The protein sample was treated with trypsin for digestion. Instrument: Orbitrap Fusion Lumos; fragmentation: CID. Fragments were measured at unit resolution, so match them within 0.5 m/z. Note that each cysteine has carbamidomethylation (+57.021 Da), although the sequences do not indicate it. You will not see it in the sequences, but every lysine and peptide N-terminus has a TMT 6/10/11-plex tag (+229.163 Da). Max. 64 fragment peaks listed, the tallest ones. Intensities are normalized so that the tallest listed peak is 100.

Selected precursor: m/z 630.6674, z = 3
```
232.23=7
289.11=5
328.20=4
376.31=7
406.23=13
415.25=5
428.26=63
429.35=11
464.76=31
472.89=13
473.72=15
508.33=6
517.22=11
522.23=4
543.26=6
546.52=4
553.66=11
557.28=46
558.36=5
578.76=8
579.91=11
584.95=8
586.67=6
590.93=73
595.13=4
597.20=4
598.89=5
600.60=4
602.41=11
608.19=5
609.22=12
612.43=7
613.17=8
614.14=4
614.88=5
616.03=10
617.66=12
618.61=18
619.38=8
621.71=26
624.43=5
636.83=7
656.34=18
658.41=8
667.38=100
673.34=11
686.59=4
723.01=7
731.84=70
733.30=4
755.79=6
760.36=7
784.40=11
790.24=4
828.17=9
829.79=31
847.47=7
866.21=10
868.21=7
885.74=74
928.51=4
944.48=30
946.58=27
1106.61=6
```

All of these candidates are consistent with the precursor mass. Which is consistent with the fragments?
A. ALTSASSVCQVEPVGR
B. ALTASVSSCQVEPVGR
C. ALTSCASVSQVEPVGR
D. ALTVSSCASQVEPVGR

A, peptide ALTSASSVCQVEPVGR. Ion matches (b and y): 16 for A, 13 for B, 8 for C and 9 for D.

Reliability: firm
What each peak is:
b11++ 667.38
b12++ 731.84
y4 428.26
y5 557.28
b8-H2O++ 464.76
b14++ 829.79
y8 944.48
b8 946.58
y6 656.34
b8++ 473.72
y8++ 472.89
b10++ 617.66
b4 602.41
b5 673.34
y7 784.40
y4 isotope 429.35
b9++ 553.66
b11-H2O++ 658.41
b7 847.47
b6 760.36
y2 232.23
b9 1106.61
y5 isotope 558.36
b8-H2O 928.51
y9++ 522.23